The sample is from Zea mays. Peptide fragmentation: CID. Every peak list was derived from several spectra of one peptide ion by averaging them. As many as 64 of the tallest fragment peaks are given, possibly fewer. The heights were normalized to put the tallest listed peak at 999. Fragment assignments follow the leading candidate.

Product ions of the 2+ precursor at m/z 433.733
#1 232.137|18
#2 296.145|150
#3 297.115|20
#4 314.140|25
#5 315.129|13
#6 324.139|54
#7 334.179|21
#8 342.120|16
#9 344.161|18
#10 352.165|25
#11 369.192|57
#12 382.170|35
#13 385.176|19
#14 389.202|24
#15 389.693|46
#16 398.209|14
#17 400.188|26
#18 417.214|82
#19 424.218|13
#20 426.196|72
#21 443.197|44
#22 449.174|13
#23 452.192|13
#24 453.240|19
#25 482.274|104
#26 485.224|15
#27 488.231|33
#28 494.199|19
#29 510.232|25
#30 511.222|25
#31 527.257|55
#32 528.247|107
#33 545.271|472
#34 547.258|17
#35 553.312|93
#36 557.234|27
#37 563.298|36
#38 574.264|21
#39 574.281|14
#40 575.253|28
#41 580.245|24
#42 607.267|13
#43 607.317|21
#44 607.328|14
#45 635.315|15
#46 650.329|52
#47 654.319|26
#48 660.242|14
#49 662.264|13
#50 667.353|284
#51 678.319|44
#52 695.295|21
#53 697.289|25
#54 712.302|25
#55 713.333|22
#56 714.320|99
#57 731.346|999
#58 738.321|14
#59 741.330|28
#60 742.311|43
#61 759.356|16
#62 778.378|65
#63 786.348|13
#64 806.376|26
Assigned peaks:
| m/z | ion |
|---|---|
| 232.14 | y2 +GR |
| 369.19 | y3 +H |
| 482.27 | y4 +L |
| 553.31 | y5 +A |
| 667.35 | y6 +N |
| 334.18 | y6(2+) |
| 398.21 | y7(2+) +Q |
| 314.14 | b3 +AQN |
| 385.18 | b4 +A |
| 635.32 | b6 +LH |
| 352.17 | y3-NH3 |
| 650.33 | y6-NH3 |
| 778.38 | y7-NH3 |
| 389.69 | y7-NH3(2+) |
| 297.12 | b3-NH3 |
| 607.32 | a6 |
Possible identities: {"AQNALHGR": 0.99}
Molecular formula: C35H59N15O11 | Theoretical neutral mass: 865.4518 Da | Intensity explained: 23% | Cleavages seen: 6 of 7 | Residues the ladder does not order: G7-R8